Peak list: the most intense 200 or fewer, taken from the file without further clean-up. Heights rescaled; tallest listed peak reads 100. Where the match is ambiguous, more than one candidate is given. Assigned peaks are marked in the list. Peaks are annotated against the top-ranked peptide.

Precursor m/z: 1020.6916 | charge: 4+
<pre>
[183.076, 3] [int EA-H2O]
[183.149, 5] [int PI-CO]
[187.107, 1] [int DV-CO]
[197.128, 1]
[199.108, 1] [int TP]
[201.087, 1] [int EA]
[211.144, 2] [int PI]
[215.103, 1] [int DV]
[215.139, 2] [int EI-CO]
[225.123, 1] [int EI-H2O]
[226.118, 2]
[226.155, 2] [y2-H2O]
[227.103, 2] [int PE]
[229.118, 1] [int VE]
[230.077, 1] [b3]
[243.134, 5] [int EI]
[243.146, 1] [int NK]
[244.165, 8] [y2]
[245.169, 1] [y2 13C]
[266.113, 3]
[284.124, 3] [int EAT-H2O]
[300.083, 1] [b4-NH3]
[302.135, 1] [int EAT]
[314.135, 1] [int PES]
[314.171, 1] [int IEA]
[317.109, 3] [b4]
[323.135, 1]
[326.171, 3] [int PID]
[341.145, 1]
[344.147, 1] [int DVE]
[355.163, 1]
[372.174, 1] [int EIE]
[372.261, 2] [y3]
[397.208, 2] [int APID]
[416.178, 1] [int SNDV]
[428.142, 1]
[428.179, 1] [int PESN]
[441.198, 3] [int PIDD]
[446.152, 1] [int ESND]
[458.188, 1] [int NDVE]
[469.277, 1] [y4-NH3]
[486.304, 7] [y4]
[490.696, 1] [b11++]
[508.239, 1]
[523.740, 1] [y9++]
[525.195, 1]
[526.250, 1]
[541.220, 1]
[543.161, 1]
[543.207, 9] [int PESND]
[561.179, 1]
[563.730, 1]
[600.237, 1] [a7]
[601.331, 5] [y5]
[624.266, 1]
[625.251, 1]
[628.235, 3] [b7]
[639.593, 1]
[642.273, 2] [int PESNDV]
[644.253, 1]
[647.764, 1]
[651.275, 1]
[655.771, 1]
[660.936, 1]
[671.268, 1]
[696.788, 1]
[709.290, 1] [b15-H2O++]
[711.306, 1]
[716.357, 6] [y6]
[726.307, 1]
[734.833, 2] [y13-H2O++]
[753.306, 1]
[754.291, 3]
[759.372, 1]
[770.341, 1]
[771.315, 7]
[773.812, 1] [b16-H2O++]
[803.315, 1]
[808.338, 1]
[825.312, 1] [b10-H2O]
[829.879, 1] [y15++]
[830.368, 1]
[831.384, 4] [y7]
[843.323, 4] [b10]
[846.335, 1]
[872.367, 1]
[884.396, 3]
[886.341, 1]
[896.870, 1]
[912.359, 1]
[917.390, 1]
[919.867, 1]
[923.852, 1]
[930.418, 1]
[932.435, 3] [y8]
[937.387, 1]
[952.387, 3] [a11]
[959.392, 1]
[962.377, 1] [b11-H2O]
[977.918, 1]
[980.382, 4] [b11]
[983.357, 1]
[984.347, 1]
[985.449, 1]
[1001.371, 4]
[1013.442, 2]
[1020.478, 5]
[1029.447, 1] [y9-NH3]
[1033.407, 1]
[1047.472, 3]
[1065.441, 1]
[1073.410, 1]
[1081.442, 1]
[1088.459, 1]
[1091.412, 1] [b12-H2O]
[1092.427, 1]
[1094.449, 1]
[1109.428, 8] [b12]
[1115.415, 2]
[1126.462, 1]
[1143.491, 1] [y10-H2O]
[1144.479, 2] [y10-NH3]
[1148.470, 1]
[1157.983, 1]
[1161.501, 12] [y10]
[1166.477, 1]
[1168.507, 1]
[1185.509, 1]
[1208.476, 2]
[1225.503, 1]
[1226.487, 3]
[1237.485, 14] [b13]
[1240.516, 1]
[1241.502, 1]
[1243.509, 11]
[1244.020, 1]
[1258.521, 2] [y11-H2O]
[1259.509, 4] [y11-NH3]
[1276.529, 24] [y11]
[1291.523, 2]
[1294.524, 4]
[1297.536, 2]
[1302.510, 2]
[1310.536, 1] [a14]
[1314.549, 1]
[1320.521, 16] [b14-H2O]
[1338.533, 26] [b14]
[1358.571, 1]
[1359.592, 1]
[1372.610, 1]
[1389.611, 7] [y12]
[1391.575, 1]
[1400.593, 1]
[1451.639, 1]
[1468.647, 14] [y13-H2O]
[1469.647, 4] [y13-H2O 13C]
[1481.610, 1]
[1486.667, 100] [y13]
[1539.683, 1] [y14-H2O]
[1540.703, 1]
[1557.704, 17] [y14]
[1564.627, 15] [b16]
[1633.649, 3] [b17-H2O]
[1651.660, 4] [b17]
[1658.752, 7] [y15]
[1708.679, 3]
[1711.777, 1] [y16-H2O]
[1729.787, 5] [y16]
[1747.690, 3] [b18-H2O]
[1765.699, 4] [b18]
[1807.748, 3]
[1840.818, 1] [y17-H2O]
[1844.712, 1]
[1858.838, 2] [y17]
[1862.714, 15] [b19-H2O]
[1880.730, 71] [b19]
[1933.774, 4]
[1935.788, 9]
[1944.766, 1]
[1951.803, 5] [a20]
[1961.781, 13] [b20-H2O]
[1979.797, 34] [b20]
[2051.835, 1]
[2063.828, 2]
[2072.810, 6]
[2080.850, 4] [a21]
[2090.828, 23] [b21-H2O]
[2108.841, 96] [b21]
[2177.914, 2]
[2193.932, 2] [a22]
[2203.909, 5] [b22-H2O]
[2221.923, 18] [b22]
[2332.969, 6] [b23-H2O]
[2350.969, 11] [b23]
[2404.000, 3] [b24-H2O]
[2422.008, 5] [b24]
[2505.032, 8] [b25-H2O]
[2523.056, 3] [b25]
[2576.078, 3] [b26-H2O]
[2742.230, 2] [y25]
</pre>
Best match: GN(+0.98)GSSSHGSAHEQTPESNDVEIEATAPIDDNTDDDNKPK (probable)
Formula: C163H251N49O74 | Theoretical neutral mass: 4078.7384 Da | Explained intensity: 83% | From protein: ARF guanine-nucleotide exchange factor 2 (GEA2, P39993) | Precursor neutral mass: 4078.737 Da | Order not shown by the fragments: G1-G3, S5-H7, G8-A10, P15-E16, P38-K39

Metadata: Species of origin: Saccharomyces cerevisiae. Sample details: material: affinity pull-down eluate. Peptides were produced with trypsin as the protease. Source instrument: Orbitrap Fusion Lumos. Fragments with a clear isotope pattern were recalculated as singly charged ions.